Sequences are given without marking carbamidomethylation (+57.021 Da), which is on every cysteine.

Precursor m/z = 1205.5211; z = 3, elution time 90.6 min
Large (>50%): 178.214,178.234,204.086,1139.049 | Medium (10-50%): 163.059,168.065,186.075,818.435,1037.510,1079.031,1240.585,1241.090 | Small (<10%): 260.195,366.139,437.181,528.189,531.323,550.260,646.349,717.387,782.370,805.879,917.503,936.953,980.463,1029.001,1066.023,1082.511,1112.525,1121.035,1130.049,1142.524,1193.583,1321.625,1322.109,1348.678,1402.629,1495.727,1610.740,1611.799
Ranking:
1) FGLSYVDFNN(+1540.53)VTADRDLK, probability 90%
Modified residues: an N-glycan of composition HexNAc2Hex7 on N10; Molecular formula: C151H236N26O75; Precursor mass error: -1.0 ppm; Matched intensity: 53%; Observed mass: 3613.541 Da
Labelled peaks: 260.195 [y(2) +LK], 531.323 [y(4) +RD], 646.349 [y(5) +D], 717.387 [y(6) +A], 818.435 [y(7) +T], 917.503 [y(8) +V], 782.370 [b(7)], 550.260 [b(5)-H2O], 168.065 [ox HexNAc-2H2O], 186.075 [ox HexNAc-H2O], 204.086 [ox HexNAc], 366.139 [ox HexHexNAc], 528.189 [ox Hex2HexNAc], 1037.510 [Y0++], 1139.049 [Y1++], 1240.585 [Y2++], 1321.625 [Y3++], 1241.090 [Y2++ 13C]

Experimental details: The analysed material came from Arabidopsis thaliana. Conditions of this sample: strain: Col-0; method: IP-MS, 140 min gradient, Orbitrap. Enzyme used for proteolysis: trypsin. Which fragmentation method? HCD.